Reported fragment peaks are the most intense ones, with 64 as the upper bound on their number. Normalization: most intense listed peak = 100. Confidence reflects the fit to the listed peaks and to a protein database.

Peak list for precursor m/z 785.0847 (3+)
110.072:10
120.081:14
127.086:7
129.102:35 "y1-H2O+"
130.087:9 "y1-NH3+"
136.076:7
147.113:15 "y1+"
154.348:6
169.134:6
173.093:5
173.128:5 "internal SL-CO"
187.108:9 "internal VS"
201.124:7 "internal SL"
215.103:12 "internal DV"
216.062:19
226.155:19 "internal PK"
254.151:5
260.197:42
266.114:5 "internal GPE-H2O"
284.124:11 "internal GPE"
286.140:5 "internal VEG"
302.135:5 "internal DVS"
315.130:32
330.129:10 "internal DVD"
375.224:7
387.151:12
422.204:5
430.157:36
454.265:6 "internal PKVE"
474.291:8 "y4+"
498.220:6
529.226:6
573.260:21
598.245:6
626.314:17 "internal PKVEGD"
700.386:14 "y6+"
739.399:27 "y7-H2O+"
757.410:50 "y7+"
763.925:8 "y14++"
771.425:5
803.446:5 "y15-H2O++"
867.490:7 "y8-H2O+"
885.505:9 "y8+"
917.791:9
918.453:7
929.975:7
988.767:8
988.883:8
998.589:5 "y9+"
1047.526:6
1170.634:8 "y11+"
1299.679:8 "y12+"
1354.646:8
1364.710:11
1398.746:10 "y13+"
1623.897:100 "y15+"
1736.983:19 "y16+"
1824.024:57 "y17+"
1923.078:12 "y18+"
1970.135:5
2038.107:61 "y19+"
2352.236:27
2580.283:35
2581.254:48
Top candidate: TDVDVSLPKVEGDLKGPEIDVK 0.90
Mods: none
Chemical formula: C103H173N25O37
Theoretical neutral mass: 2352.2424 Da
Explained intensity: 57%
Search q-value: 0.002
Source protein: Neuroblast differentiation-associated protein AHNAK (AHNAK, Q09666)
Position in protein: 1595-1616
Species: Homo sapiens

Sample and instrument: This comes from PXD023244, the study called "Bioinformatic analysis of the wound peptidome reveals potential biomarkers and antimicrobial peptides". Sample source (organism): Homo sapiens. The sample: material: wound fluid; method: Q Exactive HF-X, label free, data-dependent acquisition. Enzyme field: none; sample not digested.